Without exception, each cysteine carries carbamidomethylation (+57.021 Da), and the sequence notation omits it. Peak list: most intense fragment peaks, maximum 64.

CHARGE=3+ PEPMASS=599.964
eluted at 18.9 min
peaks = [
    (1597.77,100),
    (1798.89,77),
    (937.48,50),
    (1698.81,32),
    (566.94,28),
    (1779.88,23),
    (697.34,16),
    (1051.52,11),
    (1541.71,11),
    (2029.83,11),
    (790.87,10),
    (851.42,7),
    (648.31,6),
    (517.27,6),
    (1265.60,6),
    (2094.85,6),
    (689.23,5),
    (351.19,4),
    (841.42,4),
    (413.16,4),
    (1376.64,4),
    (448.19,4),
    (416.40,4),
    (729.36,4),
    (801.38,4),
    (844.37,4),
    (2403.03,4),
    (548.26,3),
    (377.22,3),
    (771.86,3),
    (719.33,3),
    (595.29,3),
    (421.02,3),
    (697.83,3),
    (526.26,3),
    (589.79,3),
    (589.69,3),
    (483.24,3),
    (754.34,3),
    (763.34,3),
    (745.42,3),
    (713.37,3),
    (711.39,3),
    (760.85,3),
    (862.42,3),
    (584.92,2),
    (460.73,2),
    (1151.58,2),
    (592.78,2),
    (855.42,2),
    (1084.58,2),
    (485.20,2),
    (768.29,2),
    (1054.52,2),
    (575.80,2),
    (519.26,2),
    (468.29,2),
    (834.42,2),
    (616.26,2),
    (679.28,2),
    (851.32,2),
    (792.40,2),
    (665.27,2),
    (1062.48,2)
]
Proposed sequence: VTGFQDVNPQDEHALK (secure)
Molecular formula: C78H120N22O27 | Calculated mass: 1796.8693 Da | Cleavages seen: 8 of 15 | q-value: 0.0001
Identified fragments:
mz,ion
468.29,y4
937.48,y8
1051.52,y9
526.26,y9^2
575.80,y10^2
1265.60,y11
697.34,y12^2
1597.77,y14
1698.81,y15
566.94,y15^3
648.31,b6
460.73,y8-17^2
1376.64,y12-17
790.87,y14-17^2
729.36,b7-18
760.85,b14-18^2

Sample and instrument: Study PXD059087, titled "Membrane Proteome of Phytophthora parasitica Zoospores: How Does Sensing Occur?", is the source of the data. Organism(s): Phytophthora nicotianae. Recorded for this sample: material: zoospore flagella membrane fraction; time: zoospore stage; medium: V8 liquid medium, then 2% water agar for 7 days, zoospores released in water; extract: membrane-enriched (Mem-PER), SDS-PAGE gel band in-gel tryptic digest. Digested with trypsin. Acquisition was done on timsTOF Pro.